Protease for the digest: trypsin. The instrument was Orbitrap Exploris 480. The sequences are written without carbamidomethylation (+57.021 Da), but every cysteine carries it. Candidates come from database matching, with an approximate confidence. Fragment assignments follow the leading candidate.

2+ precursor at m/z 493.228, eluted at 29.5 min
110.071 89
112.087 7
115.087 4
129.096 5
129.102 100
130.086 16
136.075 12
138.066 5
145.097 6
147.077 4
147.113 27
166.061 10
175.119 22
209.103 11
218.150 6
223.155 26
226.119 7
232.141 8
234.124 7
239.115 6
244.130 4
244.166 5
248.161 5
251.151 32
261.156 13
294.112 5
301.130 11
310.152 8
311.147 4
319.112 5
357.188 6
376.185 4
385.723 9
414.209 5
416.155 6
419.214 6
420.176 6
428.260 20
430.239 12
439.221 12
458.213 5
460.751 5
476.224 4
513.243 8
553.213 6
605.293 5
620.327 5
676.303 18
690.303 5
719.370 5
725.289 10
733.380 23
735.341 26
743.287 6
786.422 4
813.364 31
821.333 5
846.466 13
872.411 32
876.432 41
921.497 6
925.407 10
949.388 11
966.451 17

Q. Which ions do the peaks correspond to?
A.
y1 +K 147.113
y2 +N 261.156
y3 +D 376.185
y4 +H 513.243
y5 +Y 676.303
y6 +H 813.364
b3 +ATH 310.152
b7²⁺ 420.176
y1-H2O 129.102
y1-NH3 130.086
y2-NH3 244.130
b7-H2O 821.333
a2 145.097
internal YHD 416.155
internal HYHD 553.213
immonium H 110.071
immonium Y 136.075

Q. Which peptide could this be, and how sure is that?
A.
#1 ATHYHDNK, 0.99

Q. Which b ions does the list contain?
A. b3 and b7.

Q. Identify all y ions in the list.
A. y1, y2, y3, y4, y5 and y6.

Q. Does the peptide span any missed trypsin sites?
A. No missed cleavages.